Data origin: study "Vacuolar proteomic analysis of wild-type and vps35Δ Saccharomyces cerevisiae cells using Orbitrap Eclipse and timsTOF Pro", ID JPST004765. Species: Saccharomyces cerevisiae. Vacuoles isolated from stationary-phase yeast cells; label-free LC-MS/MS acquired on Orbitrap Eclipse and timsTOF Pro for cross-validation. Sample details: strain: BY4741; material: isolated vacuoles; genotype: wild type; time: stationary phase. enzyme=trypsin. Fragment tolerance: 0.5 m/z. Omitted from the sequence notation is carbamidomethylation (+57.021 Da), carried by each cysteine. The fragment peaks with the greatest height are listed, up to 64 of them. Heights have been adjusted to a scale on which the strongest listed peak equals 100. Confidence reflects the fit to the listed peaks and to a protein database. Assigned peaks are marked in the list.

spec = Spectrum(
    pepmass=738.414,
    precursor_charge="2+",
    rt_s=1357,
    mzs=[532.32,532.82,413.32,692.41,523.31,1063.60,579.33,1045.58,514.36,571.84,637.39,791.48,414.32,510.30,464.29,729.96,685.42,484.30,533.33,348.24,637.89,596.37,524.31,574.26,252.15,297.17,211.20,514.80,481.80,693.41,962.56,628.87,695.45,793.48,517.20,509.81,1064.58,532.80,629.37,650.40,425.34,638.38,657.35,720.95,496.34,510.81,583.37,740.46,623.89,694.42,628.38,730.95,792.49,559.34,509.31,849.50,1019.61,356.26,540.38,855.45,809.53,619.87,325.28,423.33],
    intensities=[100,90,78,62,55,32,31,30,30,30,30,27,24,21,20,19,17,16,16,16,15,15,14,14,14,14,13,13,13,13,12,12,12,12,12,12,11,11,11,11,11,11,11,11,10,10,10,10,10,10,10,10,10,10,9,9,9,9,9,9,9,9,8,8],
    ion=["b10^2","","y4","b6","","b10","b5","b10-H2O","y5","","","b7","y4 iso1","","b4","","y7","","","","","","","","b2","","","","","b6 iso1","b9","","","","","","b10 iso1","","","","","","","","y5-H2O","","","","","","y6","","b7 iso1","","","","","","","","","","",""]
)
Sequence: HNVIDLVGNTPLIA
Estimated confidence: almost certain
Modified residues: none
Elemental formula: C66H110N18O20
Calculated mass: 1474.8144 Da
Order not fixed by the main ion series: H1-N2, V3-I4, P11-A14